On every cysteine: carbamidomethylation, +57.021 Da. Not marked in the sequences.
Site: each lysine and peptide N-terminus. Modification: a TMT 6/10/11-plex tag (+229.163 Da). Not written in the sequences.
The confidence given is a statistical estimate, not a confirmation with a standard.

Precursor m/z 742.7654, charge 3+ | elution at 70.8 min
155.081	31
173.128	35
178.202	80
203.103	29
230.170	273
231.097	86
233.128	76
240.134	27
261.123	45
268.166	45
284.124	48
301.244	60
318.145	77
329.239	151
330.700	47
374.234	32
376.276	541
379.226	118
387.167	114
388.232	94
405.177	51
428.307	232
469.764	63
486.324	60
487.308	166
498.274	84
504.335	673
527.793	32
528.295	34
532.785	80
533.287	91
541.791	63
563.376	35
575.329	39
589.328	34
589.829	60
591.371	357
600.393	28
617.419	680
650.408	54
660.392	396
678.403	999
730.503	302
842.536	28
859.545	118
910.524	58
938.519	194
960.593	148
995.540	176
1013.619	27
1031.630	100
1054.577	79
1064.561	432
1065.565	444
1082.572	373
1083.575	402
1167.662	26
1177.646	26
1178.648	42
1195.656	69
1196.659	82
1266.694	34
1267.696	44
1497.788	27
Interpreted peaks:
- 203.103: int(TE-CO)
- 230.170: tag ion
- 231.097: int(TE)
- 233.128: int(PY-CO)
- 261.123: int(PY)
- 301.244: a1
- 318.145: int(PYG)
- 329.239: b1
- 376.276: y1
- 405.177: int(SPYG)
- 428.307: b2
- 486.324: y2-H2O
- 487.308: y2-NH3
- 504.335: y2
- 563.376: a3
- 591.371: b3
- 600.393: y3-NH3
- 617.419: y3
- 650.408: a4
- 660.392: b4-H2O
- 678.403: b4
- 730.503: y4
- 859.545: y5
- 910.524: a6
- 938.519: b6
- 960.593: y6
- 995.540: b7
- 1013.619: y7-H2O
- 1031.630: y7
- 1054.577: a8
- 1064.561: b8-H2O
- 1065.565: b8-H2O 13C
- 1082.572: b8
- 1083.575: b8 13C
- 1167.662: a9
- 1177.646: b9-H2O
- 1195.656: b9
- 1196.659: b9 13C
- 1266.694: b10
- 1267.696: b10 13C
Possible identities:
- VVYSPYGSLATEILQK, confident, 99%
Modified residues: only the fixed ones | Formula: C98[13C]8H170N20[15N]2O29 | Monoisotopic mass: 2225.2713 Da | Bond coverage: 14 of 15 | Order not shown by the fragments: P5-Y6

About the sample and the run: Species sampled: Mus musculus. The sample: run type: fraction series; material: liver; genotype: Hlcs floxed; time: 24 h fasted; tmt mix: eGFP-injected control and iCre-injected Hlcs liver knockout; fraction: 11. Cleaved with trypsin. Run on Orbitrap Fusion Lumos, fragmented with HCD.